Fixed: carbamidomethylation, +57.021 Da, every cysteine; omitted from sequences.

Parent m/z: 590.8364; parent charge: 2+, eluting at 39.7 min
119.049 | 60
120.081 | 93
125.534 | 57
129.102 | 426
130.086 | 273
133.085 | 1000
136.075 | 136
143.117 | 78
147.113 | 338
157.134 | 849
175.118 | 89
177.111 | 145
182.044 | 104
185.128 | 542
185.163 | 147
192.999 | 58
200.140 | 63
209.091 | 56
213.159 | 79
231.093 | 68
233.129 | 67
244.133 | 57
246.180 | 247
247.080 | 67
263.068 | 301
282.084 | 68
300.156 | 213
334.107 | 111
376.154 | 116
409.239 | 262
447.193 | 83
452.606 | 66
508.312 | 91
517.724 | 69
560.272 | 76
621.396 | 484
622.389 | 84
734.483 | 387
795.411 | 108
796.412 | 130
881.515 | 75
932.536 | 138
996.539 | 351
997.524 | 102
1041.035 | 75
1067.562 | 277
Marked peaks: 157.134 a2, 185.128 b2, 621.396 y5, 129.102 y1-H2O, 734.483 y6, 996.539 y8, 147.113 y1, 263.068 DM[Oxidation] internal, 1067.562 y9, 130.086 y1-NH3, 409.239 y3, 246.180 y2, 300.156 b3, 185.163 IV-CO internal, 136.075 immonium Y, 376.154 DM[Oxidation]I internal, 334.107 ADM[Oxidation] internal, 508.312 y4, 447.193 b4, 213.159 IV internal, 560.272 b5, 881.515 y7
Top candidate: LADM[Oxidation]IIVYVK
Est. probability: 99%
Calculated mass: 1179.6573 Da | Mass error: +0.8 ppm | Cleavages seen: 9 of 9 | Observed mass: 1179.658 Da | Residues the ladder does not order: none

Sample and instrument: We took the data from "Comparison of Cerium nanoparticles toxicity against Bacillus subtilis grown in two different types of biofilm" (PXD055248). Sample organism: Bacillus subtilis. Sample conditions: strain: NCIB3610. For digestion, trypsin was used. What were the spectra measured on? Q Exactive.